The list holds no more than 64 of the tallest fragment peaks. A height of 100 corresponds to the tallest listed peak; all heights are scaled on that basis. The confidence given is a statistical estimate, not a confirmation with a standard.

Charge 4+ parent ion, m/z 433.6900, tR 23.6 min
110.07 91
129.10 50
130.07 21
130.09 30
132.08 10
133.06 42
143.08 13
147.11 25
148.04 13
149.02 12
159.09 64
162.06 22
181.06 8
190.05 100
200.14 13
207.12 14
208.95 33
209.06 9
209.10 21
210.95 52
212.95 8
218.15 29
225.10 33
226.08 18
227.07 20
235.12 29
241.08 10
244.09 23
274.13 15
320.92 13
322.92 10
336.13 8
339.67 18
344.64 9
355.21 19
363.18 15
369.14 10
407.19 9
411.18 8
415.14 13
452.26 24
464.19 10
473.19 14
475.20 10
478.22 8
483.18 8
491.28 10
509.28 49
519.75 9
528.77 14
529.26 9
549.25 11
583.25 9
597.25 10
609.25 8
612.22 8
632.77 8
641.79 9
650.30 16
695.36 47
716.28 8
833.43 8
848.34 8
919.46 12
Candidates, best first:
1) [Acetyl]-M[Oxidation]DQNEHSHWGPHAK [90%]
Monoisotopic mass: 1730.7220 Da
Mass error: +5.2 ppm
Matched intensity: 63%
Protein match: GTPase IMAP family member 2 (GIMAP2, Q9UG22)
Organism: Homo sapiens
Neutral mass: 1730.731 Da
Fragment ions: 190.05 b(1), 110.07 imm. H, 159.09 imm. W, 129.10 y(1)-H2O, 509.28 y(5), 695.36 y(6), 225.10 int. HS, 130.09 y(1)-NH3, 218.15 y(2), 235.12 int. PH, 147.11 y(1), 452.26 y(4), 244.09 int. DQ, 162.06 a(1), 209.10 int. HA, 355.21 y(3), 339.67 y(6)-NH3++, 650.30 y(11)++, 363.18 int. GPHA, 207.12 int. PH-CO, 200.14 y(2)-H2O, 919.46 y(8), 369.14 b(3)-CH4SO, 241.08 b(2)-CH4SO, 519.75 y(9)-H2O++, 641.79 y(11)-NH3++, 411.18 int. SHW, 612.22 b(5)-CH4SO, 483.18 b(4)-CH4SO, 478.22 int. HWGP

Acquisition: Taxonomy: Homo sapiens. Digest: trypsin. Peptides were fragmented with HCD.